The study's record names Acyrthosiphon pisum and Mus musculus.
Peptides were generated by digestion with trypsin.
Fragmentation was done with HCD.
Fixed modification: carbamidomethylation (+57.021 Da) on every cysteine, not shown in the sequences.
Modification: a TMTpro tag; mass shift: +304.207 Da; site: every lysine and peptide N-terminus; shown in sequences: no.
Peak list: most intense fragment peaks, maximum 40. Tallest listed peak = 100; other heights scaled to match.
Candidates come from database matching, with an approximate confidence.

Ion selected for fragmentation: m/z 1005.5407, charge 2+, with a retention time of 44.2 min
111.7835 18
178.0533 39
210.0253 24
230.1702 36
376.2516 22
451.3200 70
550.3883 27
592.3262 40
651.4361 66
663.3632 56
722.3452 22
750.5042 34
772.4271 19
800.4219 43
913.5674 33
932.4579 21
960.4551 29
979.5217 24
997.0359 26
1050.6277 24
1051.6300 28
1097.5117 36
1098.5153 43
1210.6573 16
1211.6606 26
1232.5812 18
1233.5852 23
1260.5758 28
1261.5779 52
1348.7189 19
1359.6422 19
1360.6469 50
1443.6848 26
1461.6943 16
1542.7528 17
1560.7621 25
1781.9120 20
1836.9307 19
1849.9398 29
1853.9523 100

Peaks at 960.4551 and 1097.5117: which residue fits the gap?
Subtraction gives 137.0566, which matches the residue mass of histidine (H) (137.0589).

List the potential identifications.
ASEAHCHYVTVK
Posterior probability: 99%
Could also be: none

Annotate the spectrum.
m/z 376.2516: b1
m/z 451.3200: y1
m/z 550.3883: y2
m/z 592.3262: b3
m/z 651.4361: y3
m/z 663.3632: b4
m/z 750.5042: y4
m/z 772.4271: a5
m/z 800.4219: b5
m/z 913.5674: y5
m/z 932.4579: a6
m/z 960.4551: b6
m/z 997.0359: prec-NH3++
m/z 1050.6277: y6
m/z 1051.6300: y6 iso1
m/z 1097.5117: b7
m/z 1098.5153: b7 iso1
m/z 1210.6573: y7
m/z 1232.5812: a8
m/z 1233.5852: a8 iso1
m/z 1260.5758: b8
m/z 1359.6422: b9